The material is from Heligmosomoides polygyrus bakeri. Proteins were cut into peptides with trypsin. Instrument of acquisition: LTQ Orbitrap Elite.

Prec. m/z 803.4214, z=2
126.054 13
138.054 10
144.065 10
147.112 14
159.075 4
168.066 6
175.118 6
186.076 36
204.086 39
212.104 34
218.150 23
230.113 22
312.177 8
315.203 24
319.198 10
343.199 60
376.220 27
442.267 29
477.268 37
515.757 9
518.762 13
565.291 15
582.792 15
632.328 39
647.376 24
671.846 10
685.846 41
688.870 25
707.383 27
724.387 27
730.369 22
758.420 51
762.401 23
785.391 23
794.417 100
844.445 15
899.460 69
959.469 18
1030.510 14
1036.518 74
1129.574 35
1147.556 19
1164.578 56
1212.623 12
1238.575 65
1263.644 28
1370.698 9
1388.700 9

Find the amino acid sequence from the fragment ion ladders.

Precursor (2+) at m/z 803.4214: neutral mass 1604.828 Da.

y ladder as read from the C-terminus, with water plus a proton (19.018) as the base:
y1 147.112: +128.094 = K
y2 218.150: +71.038 = A
y3 319.198: +101.048 = T
y4 376.220: +57.022 = G
y5 477.268: +101.048 = T
y7 647.376: +170.108 = maybe A + V, or G + L/I; order not shown
y8 762.401: +115.025 = D
y9 899.460: +137.059 = H
y10 1036.518: +137.058 = H
y11 1164.578: +128.060 = Q
y12 1263.644: +99.066 = V
Last y ion to whole peptide (MH+): 342.19 = maybe R + W; order not shown

b series, N-terminal residue first, counted from a proton (1.007):
b2 159.075: +158.068 = maybe A + S, or G + T; order not shown
b3 230.113: +71.038 = A
b4 343.199: +113.086 = L/I
b5 442.267: +99.068 = V
b7 707.383: +265.116 = maybe H + Q; order not shown
b8 844.445: +137.062 = H
b9 959.469: +115.024 = D
b10 1030.510: +71.041 = A
b11 1129.574: +99.064 = V
b? 1388.700: +259.126 = maybe K + M; order not shown
Gap from the last b ion to MH+ - H2O: 199.12 = maybe A + K; order not shown

From these steps alone: {158.068}ALVQHHDAVTGTAK. Leu and Ile weigh the same, so both are written L.

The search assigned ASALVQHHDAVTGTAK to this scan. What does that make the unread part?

158.068 = AS (calculated 158.069)
Peptide mass: 1604.827 Da (calculated).

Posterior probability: 0.99
Fragment annotation: {"precursor-H2O^2+": 794.417, "y10": 1036.518, "y9": 899.460, "b4": 343.199, "y11": 1164.578, "b14-H2O^2+": 685.846, "y12^2+": 632.328, "y5": 477.268, "b11": 1129.574, "b3-H2O": 212.104, "b5": 442.267, "y12": 1263.644, "b7": 707.383, "y14^2+": 724.387, "y4": 376.220, "y13^2+": 688.870, "y7": 647.376, "a4": 315.203, "y8": 762.401, "y2": 218.150, "b3": 230.113, "b15^2+": 730.369, "y11-NH3": 1147.556, "b9": 959.469, "b8": 844.445, "b11^2+": 565.291, "y11^2+": 582.792, "b10": 1030.510, "y1": 147.112, "y10^2+": 518.762, "b12-H2O": 1212.623, "y3": 319.198, "b10^2+": 515.757, "b14": 1388.700, "b2": 159.075}